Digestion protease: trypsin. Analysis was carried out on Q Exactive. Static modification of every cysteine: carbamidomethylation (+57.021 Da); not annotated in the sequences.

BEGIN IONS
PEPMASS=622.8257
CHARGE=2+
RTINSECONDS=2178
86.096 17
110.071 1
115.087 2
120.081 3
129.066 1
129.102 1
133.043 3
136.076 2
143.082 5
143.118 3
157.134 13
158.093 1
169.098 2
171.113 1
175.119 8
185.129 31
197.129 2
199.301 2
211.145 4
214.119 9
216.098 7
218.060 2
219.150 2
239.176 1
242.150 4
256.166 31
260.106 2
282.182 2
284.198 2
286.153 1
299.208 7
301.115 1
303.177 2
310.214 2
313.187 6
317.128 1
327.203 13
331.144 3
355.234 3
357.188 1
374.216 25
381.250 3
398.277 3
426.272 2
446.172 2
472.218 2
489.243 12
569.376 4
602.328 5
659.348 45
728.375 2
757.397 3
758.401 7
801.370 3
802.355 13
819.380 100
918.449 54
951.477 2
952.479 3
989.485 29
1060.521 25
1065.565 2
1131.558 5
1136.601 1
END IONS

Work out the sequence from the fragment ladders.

Taking the precursor at m/z 622.8257 with its charge of 2+, we get a neutral mass of 1243.637 Da.

y ladder (C-terminus first), start = water + proton (19.018):
y1 175.119: +156.101 = R
y2 303.177: +128.058 = Q
y3 374.216: +71.039 = A
y4 489.243: +115.027 = D
y5 602.328: +113.085 = L/I
y6 659.348: +57.020 = G
y7 819.380: +160.032 = C(+57.02)
y8 918.449: +99.069 = V
y9 989.485: +71.036 = A
y10 1060.521: +71.036 = A
y11 1131.558: +71.037 = A
Last y ion to whole peptide (MH+): 113.09 = L/I

b series read N-terminus first; origin at a proton (1.007):
b2 185.129: +184.122 = a gap that fits A + L/I (order open)
b3 256.166: +71.037 = A
b4 327.203: +71.037 = A
b5 426.272: +99.069 = V

The peptide assignment is LAAAVCGIDAQR, for which the calculated mass is 1243.634 Da. Telling L from I takes more than these masses.

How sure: near certain
Matched peaks: 86.10 is imm L/I; 115.09 is internal-AA-CO; 133.04 is imm C(cam); 143.08 is internal-AA; 143.12 is internal-AV-CO; 157.13 is a2; 158.09 is y1-NH3; 171.11 is internal-AV; 175.12 is y1; 185.13 is b2; 214.12 is internal-AAA; 218.06 is internal-CG; 242.15 is internal-AAV; 256.17 is b3; 260.11 is internal-VC; 286.15 is y2-NH3; 299.21 is a4; 303.18 is y2; 313.19 is internal-AAAV; 317.13 is internal-VCG; 327.20 is b4; 331.14 is internal-AVC; 357.19 is y3-NH3; 374.22 is y3; 398.28 is a5; 426.27 is b5; 446.17 is internal-CGID; 472.22 is y4-NH3; 489.24 is y4; 602.33 is y5; 659.35 is y6; 801.37 is y7-H2O; 802.36 is y7-NH3; 819.38 is y7; 918.45 is y8; 989.49 is y9; 1060.52 is y10; 1131.56 is y11